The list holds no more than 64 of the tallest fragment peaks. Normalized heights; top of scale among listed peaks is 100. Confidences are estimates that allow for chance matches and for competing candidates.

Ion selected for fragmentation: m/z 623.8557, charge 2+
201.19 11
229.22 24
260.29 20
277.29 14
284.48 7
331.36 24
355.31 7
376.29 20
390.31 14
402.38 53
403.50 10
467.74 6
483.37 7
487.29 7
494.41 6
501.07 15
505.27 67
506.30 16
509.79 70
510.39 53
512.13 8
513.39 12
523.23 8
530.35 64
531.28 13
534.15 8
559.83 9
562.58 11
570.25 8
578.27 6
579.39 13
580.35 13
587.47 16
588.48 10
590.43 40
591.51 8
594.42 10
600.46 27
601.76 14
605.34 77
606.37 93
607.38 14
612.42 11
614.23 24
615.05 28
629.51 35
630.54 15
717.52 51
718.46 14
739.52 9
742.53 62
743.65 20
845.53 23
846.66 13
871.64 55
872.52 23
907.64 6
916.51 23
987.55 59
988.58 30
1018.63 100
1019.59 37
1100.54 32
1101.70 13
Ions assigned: 1018.63 = y9, 509.79 = y9²⁺, 505.27 = b4, 530.35 = y5, 742.53 = y7, 987.55 = b9, 871.64 = y8, 402.38 = y4, 717.52 = b6, 1019.59 = y9 iso1, 629.51 = y6, 1100.54 = b10, 988.58 = b9 iso1, 615.05 = p-H2O²⁺, 600.46 = b5-H2O, 229.22 = b2, 331.36 = y3, 872.52 = y8 iso1, 845.53 = b7, 916.51 = b8, 260.29 = y2, 376.29 = b3, 743.65 = y7 iso1, 506.30 = b4 iso1, 630.54 = y6 iso1, 718.46 = b6 iso1, 531.28 = y5 iso1, 1101.70 = b10 iso1, 846.66 = b7 iso1, 513.39 = y5-NH3, 201.19 = a2, 612.42 = y6-NH3, 403.50 = y4 iso1, 487.29 = b4-H2O
Top hit: DIFEIVQAALK [very high]
Formula: C58H95N13O17; Explained intensity: 67%; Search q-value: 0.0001; Neutral mass: 1245.697 Da; Order not fixed by the main ion series: D1-I2

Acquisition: Species listed for the study: Bathymodiolus thermophilus and Bathymodiolus azoricus. Conditions of this sample: material: gill tissue. The peptides come from proteins digested with trypsin. Fragment tolerance: 0.5 m/z.